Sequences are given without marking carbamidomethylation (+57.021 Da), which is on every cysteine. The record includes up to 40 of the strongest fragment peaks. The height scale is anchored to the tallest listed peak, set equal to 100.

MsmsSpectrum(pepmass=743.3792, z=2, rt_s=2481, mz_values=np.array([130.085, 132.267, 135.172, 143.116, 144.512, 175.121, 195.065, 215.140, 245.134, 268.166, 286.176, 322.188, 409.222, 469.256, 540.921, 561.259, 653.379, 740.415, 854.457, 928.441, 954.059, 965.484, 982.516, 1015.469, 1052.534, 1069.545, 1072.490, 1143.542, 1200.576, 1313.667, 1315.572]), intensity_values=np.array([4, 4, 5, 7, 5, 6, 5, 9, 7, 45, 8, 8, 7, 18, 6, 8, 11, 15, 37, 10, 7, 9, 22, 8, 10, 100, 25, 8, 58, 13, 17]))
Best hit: ATLMSQNSALFFR, 0.99
Elemental formula: C66H104N18O19S | Share of listed intensity explained: 75% | Cleavages seen: 10 of 12
Fragment matches:
m/z 175.121: y1
m/z 215.140: internal TL
m/z 245.134: internal LM
m/z 268.166: b3-H2O
m/z 286.176: b3
m/z 322.188: y2
m/z 469.256: y3
m/z 653.379: y5
m/z 740.415: y6
m/z 854.457: y7
m/z 965.484: y8-NH3
m/z 982.516: y8
m/z 1052.534: y9-NH3
m/z 1069.545: y9
m/z 1200.576: y10
m/z 1313.667: y11

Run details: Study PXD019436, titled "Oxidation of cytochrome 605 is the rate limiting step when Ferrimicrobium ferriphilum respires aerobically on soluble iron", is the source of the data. The sample originates from Ferrimicrobium acidiphilum DSM 19497. The sample: strain: DSM 19497; material: cells. Digestion protease: trypsin. Precursors were fragmented using HCD; instrument: Orbitrap Fusion.